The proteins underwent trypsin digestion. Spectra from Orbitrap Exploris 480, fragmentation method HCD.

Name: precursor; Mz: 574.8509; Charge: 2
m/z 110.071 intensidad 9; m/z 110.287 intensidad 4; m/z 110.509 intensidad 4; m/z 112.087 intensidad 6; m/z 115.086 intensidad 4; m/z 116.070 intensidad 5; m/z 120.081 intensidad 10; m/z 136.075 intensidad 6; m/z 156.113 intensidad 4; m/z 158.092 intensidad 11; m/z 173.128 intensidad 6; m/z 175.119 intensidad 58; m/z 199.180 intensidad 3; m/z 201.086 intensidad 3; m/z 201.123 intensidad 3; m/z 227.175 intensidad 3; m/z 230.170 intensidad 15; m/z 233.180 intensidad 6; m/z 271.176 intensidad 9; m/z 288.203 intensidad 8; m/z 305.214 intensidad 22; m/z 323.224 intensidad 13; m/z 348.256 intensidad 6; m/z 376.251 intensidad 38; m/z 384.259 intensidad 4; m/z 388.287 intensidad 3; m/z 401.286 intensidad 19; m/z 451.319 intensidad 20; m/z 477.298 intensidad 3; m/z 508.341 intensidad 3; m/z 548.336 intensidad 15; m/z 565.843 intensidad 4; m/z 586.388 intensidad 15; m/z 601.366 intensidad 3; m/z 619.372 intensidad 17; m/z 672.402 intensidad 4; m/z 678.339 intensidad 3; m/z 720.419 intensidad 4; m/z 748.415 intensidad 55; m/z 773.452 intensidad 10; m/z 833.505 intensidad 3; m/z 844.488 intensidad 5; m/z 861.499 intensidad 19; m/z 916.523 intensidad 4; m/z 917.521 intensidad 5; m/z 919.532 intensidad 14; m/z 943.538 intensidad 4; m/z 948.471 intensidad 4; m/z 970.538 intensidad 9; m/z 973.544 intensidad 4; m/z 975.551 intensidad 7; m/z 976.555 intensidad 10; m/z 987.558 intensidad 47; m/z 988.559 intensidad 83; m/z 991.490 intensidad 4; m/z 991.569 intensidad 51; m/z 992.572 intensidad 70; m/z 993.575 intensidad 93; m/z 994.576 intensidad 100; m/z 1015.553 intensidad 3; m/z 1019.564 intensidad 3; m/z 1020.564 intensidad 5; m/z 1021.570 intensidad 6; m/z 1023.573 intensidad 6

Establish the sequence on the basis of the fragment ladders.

The uncharged mass of the precursor at m/z 574.8509 (2+) is 1147.687 Da.

y ladder (C-terminus first), start = water + proton (19.018):
y1 175.119: +156.101 = R
y2 288.203: +113.084 = L/I
y3 401.286: +113.083 = L/I
y5 601.366: +200.080 = possibly A + E
y6 672.402: +71.036 = A
y7 773.452: +101.050 = T
MH+ minus the last y ion: 375.24 = A with the terminal +304.21

b fragments, read from the N-terminus, starting with one proton (1.007):
b1 376.251: +375.244 = A with the terminal +304.21
b2 477.298: +101.047 = T
b3 548.336: +71.038 = A
b4 619.372: +71.036 = A
b5 748.415: +129.043 = E
b6 861.499: +113.084 = L/I
Taking water and the last b ion from MH+ leaves 269.18 = possibly L/I + R

The peptide matched here is [+304.2071]-ATAAELLR; its mass is calculated as 1147.689 Da. Telling L from I takes more than these masses.

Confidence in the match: high
Ions assigned:
175.119  y1
748.415  b5
376.251  b1
305.214  cleaved tag
861.499  b6
401.286  y3
619.372  b4
548.336  b3
158.092  y1-NH3
773.452  y7
271.176  y2-NH3
288.203  y2
348.256  a1
112.087  R-NH3 immonium
384.259  y3-NH3
565.843  p-H2O 2+
672.402  y6
720.419  a5
477.298  b2
601.366  y5
833.505  a6